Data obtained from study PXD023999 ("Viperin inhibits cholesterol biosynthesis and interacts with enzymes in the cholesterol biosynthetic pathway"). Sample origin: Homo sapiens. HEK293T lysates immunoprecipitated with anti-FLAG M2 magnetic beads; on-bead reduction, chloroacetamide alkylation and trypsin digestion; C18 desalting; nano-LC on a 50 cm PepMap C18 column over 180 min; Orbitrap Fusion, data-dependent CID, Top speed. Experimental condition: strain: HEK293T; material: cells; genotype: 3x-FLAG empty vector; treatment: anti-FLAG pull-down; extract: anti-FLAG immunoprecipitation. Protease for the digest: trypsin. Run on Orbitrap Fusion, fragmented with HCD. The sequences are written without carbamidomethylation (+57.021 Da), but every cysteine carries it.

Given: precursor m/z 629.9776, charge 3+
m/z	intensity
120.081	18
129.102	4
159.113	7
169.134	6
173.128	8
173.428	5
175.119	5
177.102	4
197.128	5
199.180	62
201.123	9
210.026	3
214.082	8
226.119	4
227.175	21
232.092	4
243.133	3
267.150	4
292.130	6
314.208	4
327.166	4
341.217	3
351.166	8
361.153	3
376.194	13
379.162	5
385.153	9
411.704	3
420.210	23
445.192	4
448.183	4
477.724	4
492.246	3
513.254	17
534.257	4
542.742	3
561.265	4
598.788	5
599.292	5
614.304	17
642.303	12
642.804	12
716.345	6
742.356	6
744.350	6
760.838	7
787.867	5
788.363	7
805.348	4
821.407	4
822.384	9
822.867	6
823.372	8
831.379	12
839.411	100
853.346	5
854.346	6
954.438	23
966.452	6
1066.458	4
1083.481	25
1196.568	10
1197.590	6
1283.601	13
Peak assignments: y1 +R (175.119), y3 +SN (376.194), y4 +H (513.254), y5 +T (614.304), y6 +Q (742.356), y7 +P (839.411), y7(2+) (420.210), y8 +D (954.438), y8(2+) (477.724), y9 +E (1083.481), y10 +L (1196.568), y10(2+) (598.788), y11 +S (1283.601), y11(2+) (642.303), y13(2+) +GF (744.350), y14(2+) +S (787.867), y15(2+) +S (831.379), b2 +LL (227.175), b3 +S (314.208), y7-H2O (821.407), y7-NH3 (822.384), y9-NH3 (1066.458), y15-NH3(2+) (822.867), a2 (199.180), int LS-CO (173.128), int LS (201.123), int SSG-H2O (214.082), int PQ (226.119), int SSG (232.092), int LE (243.133), int SGF (292.130), int PQT (327.166), int SSGF (379.162), int SLED (445.192), immonium F (120.081), y10(2+) 13C (599.292), y11(2+) 13C (642.804), y14(2+) 13C (788.363), y15-NH3(2+) 13C (823.372)
Top hit: LLSSGFSLEDPQTHSNR
How sure: 0.99
Also possible: none close
Modifications: none
Elemental formula: C80H126N24O29
Theoretical neutral mass: 1886.9123 Da
Backbone bonds with an ion: 13 of 16
Organism: Homo sapiens
Measured neutral mass: 1886.911 Da
Residues the ladder does not order: G5-F6, S15-N16